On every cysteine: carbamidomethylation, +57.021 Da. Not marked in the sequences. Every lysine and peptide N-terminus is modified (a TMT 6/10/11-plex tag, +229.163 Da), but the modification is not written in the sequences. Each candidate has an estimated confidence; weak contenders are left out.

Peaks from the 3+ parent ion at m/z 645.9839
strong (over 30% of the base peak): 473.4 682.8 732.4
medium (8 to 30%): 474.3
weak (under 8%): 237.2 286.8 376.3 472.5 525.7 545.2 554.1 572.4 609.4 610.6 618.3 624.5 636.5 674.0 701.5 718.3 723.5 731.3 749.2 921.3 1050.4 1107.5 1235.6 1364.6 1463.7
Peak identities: 732.4 is b12++; 473.4 is y2+; 682.8 is b11++; 474.3 is y2+ isotope; 572.4 is y3+; 618.3 is b10++; 723.5 is b12-H2O++; 674.0 is b11-H2O++; 701.5 is y4+; 1050.4 is b8+; 609.4 is b10-H2O++; 525.7 is b8++; 1364.6 is b11+; 237.2 is y2++; 921.3 is b7+; 1107.5 is b9+; 1235.6 is b10+; 1463.7 is b12+
Hits: {"ADEGM(+15.99)GDEGQEVPK": "high"}
Modified residues: oxidation on M5
Formula: C74[13C]8H132N18[15N]2O31S
Precursor mass error: +0.1 ppm
Bond coverage: 6 of 13
From protein: protein disulfide-isomerase (PAPYR_2003, A0ABQ8UVN5)
Location: 21-34
Organism: Paratrimastix pyriformis
Cleavage: one end was not made by the enzyme
Residues whose order the peaks leave open: A1-D7, P13-K14

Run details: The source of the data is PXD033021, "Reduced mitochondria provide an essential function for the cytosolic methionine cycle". This sample is of Paratrimastix pyriformis origin. Experimental condition: material: cells; tmt channels: differential centrifugation subcellular fractions (LOPIT). Protease used: trypsin. The fragmentation method was CID, and the measurements were made on Orbitrap Fusion. Fragments were measured at unit resolution, so match them within 0.5 m/z.